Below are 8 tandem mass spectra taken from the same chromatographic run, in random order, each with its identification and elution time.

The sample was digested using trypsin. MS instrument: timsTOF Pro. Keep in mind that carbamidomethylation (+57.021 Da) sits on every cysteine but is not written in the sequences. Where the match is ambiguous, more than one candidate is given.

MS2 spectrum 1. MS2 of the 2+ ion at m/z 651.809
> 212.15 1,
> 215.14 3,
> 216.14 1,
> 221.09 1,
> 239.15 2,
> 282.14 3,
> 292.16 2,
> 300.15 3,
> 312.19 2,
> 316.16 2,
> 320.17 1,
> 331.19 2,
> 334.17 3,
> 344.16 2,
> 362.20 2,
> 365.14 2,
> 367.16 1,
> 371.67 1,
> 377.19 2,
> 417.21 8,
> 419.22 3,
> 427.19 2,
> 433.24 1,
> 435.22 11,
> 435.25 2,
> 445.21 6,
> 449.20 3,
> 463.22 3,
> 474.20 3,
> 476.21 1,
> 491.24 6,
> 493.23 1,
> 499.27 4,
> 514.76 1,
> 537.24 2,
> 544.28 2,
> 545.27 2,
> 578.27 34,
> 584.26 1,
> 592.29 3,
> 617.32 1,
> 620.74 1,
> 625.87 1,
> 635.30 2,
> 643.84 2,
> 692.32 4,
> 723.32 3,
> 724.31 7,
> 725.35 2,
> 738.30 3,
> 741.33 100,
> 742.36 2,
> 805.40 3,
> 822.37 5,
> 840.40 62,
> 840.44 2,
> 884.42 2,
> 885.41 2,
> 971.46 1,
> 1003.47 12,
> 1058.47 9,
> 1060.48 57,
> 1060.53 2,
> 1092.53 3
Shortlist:
  EIGYVYSNAMR (99%)
Peak identities: 215.14 -> a2, 282.14 -> b3-H2O, 300.15 -> b3, 334.17 -> int. IGY, 365.14 -> int. YSN, 377.19 -> y3, 435.22 -> a4, 445.21 -> b4-H2O, 463.22 -> b4, 491.24 -> y4, 493.23 -> y8-H2O++, 544.28 -> b5-H2O, 578.27 -> y5, 723.32 -> y6-H2O, 724.31 -> y6-NH3, 725.35 -> b6, 741.33 -> y6, 840.40 -> y7, 1003.47 -> y8, 1060.48 -> y9
RT: 43.4 min

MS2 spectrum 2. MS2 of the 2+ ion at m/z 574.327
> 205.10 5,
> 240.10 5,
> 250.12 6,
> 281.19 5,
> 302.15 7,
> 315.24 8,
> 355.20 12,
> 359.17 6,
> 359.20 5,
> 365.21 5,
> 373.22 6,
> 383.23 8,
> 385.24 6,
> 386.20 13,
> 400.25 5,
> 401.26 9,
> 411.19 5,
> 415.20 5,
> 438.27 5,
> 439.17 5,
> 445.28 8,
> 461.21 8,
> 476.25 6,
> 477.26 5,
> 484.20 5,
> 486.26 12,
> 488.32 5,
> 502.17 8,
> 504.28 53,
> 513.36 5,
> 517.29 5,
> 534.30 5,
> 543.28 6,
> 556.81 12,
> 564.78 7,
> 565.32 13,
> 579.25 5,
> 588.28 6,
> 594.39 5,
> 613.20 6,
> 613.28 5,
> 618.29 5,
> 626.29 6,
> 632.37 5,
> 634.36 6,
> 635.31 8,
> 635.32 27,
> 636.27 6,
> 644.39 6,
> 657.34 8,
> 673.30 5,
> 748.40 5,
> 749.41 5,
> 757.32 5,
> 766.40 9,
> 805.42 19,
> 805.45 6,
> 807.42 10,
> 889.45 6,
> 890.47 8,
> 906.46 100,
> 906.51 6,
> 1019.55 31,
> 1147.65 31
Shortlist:
  KITGIMTQGAK (99%)
Peak identities: 302.15 -> int. GIM, 315.24 -> a3, 373.22 -> b7++, 383.23 -> b4-NH3, 385.24 -> int. ITGI, 386.20 -> y4-NH3, 486.26 -> y5-H2O, 504.28 -> y5, 565.32 -> p-H2O++, 618.29 -> y6-NH3, 635.32 -> y6, 644.39 -> b6, 748.40 -> y7, 805.42 -> y8, 889.45 -> y9-NH3, 906.46 -> y9, 1019.55 -> y10, 1147.65 -> p
RT: 15.2 min

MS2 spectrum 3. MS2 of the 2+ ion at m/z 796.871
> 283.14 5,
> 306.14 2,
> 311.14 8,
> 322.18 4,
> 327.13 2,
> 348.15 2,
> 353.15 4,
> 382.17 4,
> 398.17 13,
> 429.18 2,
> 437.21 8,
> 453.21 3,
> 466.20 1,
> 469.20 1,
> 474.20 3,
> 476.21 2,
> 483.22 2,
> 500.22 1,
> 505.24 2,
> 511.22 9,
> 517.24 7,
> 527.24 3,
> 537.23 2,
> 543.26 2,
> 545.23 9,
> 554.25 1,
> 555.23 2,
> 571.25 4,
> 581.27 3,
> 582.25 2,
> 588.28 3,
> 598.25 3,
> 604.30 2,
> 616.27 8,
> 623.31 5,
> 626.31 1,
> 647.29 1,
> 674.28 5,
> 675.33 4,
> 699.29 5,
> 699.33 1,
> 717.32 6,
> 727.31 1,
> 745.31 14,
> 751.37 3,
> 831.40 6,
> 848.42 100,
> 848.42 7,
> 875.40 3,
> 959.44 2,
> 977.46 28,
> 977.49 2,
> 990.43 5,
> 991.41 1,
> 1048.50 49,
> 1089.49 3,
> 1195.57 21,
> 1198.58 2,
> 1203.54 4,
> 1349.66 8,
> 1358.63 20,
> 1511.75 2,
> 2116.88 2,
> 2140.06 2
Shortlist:
  AYYFAEPQSVDFR (99%)
Peak identities: 283.14 -> int. YF-CO, 311.14 -> int. YF, 322.18 -> y2, 327.13 -> int. YY, 382.17 -> int. YFA, 398.17 -> b3, 437.21 -> y3, 474.20 -> int. YYF, 511.22 -> int. YFAE, 517.24 -> a4, 527.24 -> int. PQSVD, 545.23 -> b4, 588.28 -> a5, 616.27 -> b5, 623.31 -> y5, 717.32 -> a6, 727.31 -> b6-H2O, 745.31 -> b6, 751.37 -> y6, 831.40 -> y7-NH3, 848.42 -> y7, 959.44 -> y8-H2O, 977.46 -> y8, 1048.50 -> y9, 1195.57 -> y10, 1358.63 -> y11
Likely co-fragmented peptide: VYQNVDFFGADYR, charge 2, m/z 797.37; its peaks: 505.24 -> b4, 604.30 -> b5, 875.40 -> y7, 990.43 -> y8, 1089.49 -> y9, 1203.54 -> y10
RT: 65.9 min

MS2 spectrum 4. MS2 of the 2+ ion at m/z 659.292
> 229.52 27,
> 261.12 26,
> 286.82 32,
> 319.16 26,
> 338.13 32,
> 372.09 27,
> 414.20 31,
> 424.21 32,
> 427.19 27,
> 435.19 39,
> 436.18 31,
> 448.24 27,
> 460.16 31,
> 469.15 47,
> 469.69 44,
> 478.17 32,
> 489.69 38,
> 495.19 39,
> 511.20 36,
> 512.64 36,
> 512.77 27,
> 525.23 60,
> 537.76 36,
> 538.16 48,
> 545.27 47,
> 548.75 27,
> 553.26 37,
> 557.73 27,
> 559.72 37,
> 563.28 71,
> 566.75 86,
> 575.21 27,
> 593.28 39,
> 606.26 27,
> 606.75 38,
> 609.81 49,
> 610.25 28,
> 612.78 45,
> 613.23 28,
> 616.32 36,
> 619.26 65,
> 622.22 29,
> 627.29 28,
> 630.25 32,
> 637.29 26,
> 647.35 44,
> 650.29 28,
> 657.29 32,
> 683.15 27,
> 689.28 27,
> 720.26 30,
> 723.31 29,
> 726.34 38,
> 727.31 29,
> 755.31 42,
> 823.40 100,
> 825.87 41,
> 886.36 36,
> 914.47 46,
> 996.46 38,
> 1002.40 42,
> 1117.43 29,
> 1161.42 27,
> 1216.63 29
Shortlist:
  ANHGDPYPFDGK (99%)
Peak identities: 319.16 -> y3, 478.17 -> b5-NH3, 495.19 -> b5, 545.27 -> y5-H2O, 557.73 -> b10++, 563.28 -> y5, 566.75 -> y10++, 575.21 -> b6-NH3, 650.29 -> p-H2O++, 726.34 -> y6, 727.31 -> a7, 755.31 -> b7, 823.40 -> y7
RT: 21.0 min

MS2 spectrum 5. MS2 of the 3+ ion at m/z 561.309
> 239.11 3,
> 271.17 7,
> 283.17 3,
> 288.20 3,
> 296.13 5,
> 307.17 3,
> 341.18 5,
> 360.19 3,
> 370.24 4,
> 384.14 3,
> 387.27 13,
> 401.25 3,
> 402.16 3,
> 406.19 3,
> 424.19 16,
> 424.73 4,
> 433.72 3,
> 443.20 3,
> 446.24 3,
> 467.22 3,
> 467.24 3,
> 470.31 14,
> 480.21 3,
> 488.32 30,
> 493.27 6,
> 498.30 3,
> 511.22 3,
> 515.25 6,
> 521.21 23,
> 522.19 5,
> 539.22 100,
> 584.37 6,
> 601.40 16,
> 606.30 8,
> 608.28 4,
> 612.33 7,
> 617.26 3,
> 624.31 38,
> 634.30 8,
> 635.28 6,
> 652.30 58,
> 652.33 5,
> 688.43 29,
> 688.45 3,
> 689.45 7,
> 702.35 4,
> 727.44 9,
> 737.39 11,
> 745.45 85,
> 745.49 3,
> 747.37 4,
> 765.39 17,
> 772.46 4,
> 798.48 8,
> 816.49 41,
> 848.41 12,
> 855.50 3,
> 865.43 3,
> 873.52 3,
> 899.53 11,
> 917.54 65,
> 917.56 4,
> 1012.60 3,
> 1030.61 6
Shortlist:
  HTGQDLITAGSLTVIR (99%)
Peak identities: 239.11 -> b2, 271.17 -> y2-NH3, 288.20 -> y2, 296.13 -> b3, 370.24 -> y3-NH3, 387.27 -> y3, 402.16 -> int. TGQD, 406.19 -> b4-H2O, 424.19 -> b4, 433.72 -> b8++, 470.31 -> y4-H2O, 488.32 -> y4, 511.22 -> a5, 521.21 -> b5-H2O, 522.19 -> b5-NH3, 539.22 -> b5, 584.37 -> y5-NH3, 601.40 -> y5, 624.31 -> a6, 634.30 -> b6-H2O, 652.30 -> b6, 688.43 -> y6, 727.44 -> y7-H2O, 737.39 -> a7, 745.45 -> y7, 747.37 -> b7-H2O, 765.39 -> b7, 798.48 -> y8-H2O, 816.49 -> y8, 848.41 -> b8-H2O, 899.53 -> y9-H2O, 917.54 -> y9, 1012.60 -> y10-H2O, 1030.61 -> y10
RT: 59.8 min

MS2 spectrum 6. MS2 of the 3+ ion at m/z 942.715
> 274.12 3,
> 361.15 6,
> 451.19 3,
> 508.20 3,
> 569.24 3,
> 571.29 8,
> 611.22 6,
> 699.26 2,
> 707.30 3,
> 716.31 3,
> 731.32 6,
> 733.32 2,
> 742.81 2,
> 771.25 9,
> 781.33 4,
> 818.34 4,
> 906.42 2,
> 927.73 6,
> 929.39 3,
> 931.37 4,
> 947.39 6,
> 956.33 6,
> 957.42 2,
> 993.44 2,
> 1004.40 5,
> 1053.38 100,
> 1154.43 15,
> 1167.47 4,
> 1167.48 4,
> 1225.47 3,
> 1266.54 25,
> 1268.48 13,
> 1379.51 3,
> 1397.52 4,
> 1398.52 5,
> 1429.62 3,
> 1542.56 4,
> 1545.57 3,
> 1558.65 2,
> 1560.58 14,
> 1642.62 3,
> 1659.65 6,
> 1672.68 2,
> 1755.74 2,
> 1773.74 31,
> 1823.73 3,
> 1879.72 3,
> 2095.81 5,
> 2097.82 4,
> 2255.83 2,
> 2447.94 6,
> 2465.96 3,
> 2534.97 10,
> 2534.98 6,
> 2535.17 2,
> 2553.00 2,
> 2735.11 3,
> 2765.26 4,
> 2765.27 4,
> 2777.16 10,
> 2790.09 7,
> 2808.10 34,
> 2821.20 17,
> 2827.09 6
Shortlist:
  LCSPLCSEGYVYENTPGQCCGSCK (99%)
Peak identities: 274.12 -> b2, 361.15 -> b3, 451.19 -> y4, 508.20 -> int. YENT, 571.29 -> b5, 611.22 -> y5, 699.26 -> y12++, 731.32 -> b6, 771.25 -> y6, 818.34 -> b7, 929.39 -> b8-H2O, 931.37 -> y16-H2O++, 947.39 -> b8, 956.33 -> y8, 1004.40 -> b9, 1053.38 -> y9, 1154.43 -> y10, 1167.48 -> b10, 1266.54 -> b11, 1268.48 -> y11, 1379.51 -> y12-H2O, 1397.52 -> y12, 1398.52 -> y12 isotope, 1429.62 -> b12, 1542.56 -> y13-H2O, 1558.65 -> b13, 1560.58 -> y13, 1642.62 -> y14-NH3, 1659.65 -> y14, 1672.68 -> b14, 1755.74 -> b15-H2O, 1773.74 -> b15, 1879.72 -> y16, 2095.81 -> y18, 2255.83 -> y19, 2447.94 -> y21-H2O, 2465.96 -> y21, 2534.98 -> y22-H2O, 2553.00 -> y22
RT: 58.4 min

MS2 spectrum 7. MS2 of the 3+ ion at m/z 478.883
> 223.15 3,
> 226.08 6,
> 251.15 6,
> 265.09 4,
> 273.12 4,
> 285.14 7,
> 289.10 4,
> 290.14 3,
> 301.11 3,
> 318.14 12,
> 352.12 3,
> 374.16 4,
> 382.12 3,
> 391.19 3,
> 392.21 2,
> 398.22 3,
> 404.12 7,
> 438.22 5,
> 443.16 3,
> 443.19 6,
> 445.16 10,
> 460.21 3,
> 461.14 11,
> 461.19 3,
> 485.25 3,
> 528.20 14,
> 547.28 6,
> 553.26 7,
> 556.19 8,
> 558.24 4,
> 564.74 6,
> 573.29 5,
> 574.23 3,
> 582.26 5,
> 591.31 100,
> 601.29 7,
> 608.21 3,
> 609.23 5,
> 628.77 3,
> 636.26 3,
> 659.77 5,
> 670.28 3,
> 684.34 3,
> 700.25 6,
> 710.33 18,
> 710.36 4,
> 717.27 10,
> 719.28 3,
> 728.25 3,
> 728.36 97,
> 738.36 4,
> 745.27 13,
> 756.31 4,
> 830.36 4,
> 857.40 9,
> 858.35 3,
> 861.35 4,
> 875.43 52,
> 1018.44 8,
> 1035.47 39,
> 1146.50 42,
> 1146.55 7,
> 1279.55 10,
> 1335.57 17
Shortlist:
  VGDQCFHLSTDR (99%)
Peak identities: 223.15 -> int. HL-CO, 251.15 -> int. HL, 273.12 -> y2-NH3, 285.14 -> int. FH, 289.10 -> int. QC, 290.14 -> y2, 301.11 -> int. GDQ, 374.16 -> y3-NH3, 391.19 -> y3, 398.22 -> int. FHL, 404.12 -> int. DQC, 438.22 -> y7++, 445.16 -> int. CFH, 460.21 -> y4-H2O, 461.14 -> int. GDQC, 461.19 -> y4-NH3, 485.25 -> int. FHLS, 558.24 -> int. CFHL, 564.74 -> b10-NH3++, 573.29 -> y5-H2O, 582.26 -> y9++, 591.31 -> y5, 659.77 -> y11-NH3++, 710.36 -> y6-H2O, 728.36 -> y6, 875.43 -> y7, 1018.44 -> y8-NH3, 1035.47 -> y8, 1146.50 -> y9-NH3, 1335.57 -> y11
RT: 28.6 min

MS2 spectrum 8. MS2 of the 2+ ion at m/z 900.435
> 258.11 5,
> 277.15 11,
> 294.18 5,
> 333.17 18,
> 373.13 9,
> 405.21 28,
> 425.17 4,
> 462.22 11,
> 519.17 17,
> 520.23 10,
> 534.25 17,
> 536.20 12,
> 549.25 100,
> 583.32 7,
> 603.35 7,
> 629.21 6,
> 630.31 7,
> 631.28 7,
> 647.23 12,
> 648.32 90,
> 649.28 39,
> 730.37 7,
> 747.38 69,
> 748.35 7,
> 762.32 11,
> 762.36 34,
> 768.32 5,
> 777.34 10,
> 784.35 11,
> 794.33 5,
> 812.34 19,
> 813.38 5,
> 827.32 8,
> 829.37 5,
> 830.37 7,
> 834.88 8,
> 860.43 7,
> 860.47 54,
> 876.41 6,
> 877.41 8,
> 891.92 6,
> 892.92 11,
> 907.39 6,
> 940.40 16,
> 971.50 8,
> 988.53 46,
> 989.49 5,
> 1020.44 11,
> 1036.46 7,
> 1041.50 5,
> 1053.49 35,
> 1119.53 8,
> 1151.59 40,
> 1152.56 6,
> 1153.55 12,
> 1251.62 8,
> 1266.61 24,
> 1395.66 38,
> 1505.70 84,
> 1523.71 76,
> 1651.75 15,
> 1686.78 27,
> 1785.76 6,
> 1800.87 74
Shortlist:
  LYQEDYQLVVSEGEK (99%)
Peak identities: 258.11 -> int. QE, 277.15 -> b2, 333.17 -> y3, 373.13 -> int. QED, 405.21 -> b3, 462.22 -> y4, 520.23 -> int. DYQL, 534.25 -> b4, 536.20 -> int. YQED, 549.25 -> y5, 630.31 -> y6-H2O, 631.28 -> b5-H2O, 648.32 -> y6, 649.28 -> b5, 730.37 -> y7-NH3, 747.38 -> y7, 762.36 -> y13++, 784.35 -> a6, 794.33 -> b6-H2O, 812.34 -> b6, 834.88 -> y14-H2O++, 860.47 -> y8, 891.92 -> p-NH3++, 940.40 -> b7, 971.50 -> y9-NH3, 988.53 -> y9, 1036.46 -> b8-NH3, 1053.49 -> b8, 1151.59 -> y10, 1152.56 -> b9, 1251.62 -> b10, 1266.61 -> y11, 1395.66 -> y12, 1505.70 -> y13-H2O, 1523.71 -> y13, 1686.78 -> y14
RT: 57.4 min